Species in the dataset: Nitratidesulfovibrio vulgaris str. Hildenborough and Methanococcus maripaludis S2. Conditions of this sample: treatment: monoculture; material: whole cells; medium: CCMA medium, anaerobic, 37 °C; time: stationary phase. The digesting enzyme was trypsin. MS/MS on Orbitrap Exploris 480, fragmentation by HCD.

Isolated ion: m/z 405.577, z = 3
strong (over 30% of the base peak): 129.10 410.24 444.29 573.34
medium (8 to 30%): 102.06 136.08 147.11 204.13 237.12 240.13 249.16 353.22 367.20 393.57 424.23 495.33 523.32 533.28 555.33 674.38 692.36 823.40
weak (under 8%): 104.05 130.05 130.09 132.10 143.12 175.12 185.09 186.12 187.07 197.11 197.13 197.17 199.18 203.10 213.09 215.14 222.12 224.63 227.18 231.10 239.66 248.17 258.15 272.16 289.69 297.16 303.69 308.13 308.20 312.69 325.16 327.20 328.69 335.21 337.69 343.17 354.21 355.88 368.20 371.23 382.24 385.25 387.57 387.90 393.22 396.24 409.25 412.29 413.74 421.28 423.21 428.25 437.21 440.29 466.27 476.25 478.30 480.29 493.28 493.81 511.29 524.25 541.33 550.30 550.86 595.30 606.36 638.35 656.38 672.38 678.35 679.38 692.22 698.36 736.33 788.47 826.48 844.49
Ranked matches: {"EKLGLTEGRVL": "99%"}
Elemental formula: C53H95N15O17
Theoretical neutral mass: 1213.7030 Da
Matched intensity: 51%
Cleavages seen: 7 of 10
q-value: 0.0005
Neutral mass: 1213.709 Da
Order not fixed by the main ion series: E1-K2, G8-V10
Interpreted peaks: {"132.10": "y1", "444.29": "y4", "573.34": "y5", "674.38": "y6", "337.69": "y6²⁺", "844.49": "y8", "258.15": "b2", "371.23": "b3", "428.25": "b4", "541.33": "b5", "555.33": "y5-H2O", "656.38": "y6-H2O", "328.69": "y6-H2O²⁺", "826.48": "y8-H2O", "413.74": "y8-H2O²⁺", "240.13": "b2-H2O", "353.22": "b3-H2O", "410.24": "b4-H2O", "523.32": "b5-H2O", "312.69": "b6-H2O²⁺", "102.06": "a1", "187.07": "internal-EG", "197.13": "internal-LT-H2O", "203.10": "internal-TE-CO", "213.09": "internal-TE-H2O", "215.14": "internal-LT", "231.10": "internal-TE", "272.16": "internal-GLT", "325.16": "internal-EGR-H2O", "343.17": "internal-EGR", "385.25": "internal-LGLT", "412.29": "internal-KLGL"}